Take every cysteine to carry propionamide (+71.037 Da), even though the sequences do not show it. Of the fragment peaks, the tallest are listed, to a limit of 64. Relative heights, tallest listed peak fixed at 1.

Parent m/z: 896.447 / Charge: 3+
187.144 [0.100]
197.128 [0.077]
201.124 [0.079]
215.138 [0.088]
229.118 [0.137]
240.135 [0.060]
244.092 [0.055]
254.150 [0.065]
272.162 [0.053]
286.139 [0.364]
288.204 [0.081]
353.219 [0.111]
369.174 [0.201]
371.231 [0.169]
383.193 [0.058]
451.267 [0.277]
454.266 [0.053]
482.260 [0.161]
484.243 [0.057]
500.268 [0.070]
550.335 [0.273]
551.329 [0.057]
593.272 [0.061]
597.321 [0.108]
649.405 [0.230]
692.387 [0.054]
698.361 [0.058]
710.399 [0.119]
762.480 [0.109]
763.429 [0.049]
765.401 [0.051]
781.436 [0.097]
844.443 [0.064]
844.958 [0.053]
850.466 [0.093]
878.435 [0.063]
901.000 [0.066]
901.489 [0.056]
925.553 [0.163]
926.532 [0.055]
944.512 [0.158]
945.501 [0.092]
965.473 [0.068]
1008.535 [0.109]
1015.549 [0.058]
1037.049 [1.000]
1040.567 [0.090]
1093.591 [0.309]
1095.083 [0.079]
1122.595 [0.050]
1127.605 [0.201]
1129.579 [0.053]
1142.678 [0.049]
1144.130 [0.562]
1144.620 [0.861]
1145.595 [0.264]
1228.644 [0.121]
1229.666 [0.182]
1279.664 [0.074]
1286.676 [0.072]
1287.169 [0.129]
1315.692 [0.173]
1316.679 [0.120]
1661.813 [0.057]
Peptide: TPVADLLASFNDQSTSDYLVVYLR
Assignment confidence: 90%
Formula: C121H187N29O40; Matched intensity: 32%; Bonds covered: 16 of 23; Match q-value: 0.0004; From protein: Ubiquitin thioesterase (OTUB1, Q3T0Y1); Protein positions: 153-176; Residues whose order the peaks leave open: T1-D5, S9-F10, D12-Q13, L23-R24
Identified fragments: 286.14 = int. VAD | 451.27 = y3 | 550.34 = y4 | 649.41 = y5 | 1127.61 = y9 | 1315.69 = y11 | 925.55 = y7 | 1228.64 = y10 | 710.40 = b7 | 762.48 = y6 | 597.32 = b6 | 781.44 = b8 | 850.47 = b9-H2O | 1040.57 = y8 | 288.20 = y2 | 254.15 = int. LAS-H2O | 1015.55 = b10 | 383.19 = int. PVAD | 484.24 = b5 | 692.39 = b7-H2O | 1129.58 = b11 | 272.16 = int. LAS | 763.43 = b8-H2O

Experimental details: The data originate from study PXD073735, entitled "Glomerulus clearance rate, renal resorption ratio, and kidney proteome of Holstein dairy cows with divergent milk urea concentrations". The biological material was derived from Bos taurus. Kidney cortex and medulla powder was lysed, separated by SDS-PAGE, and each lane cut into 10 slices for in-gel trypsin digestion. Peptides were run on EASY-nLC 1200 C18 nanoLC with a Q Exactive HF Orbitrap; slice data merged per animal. Experimental condition: strain: German Holstein; material: kidney cortex and medulla; medium: total mixed ration, 15% crude protein. Digestion: trypsin. The instrument used was Q Exactive HF.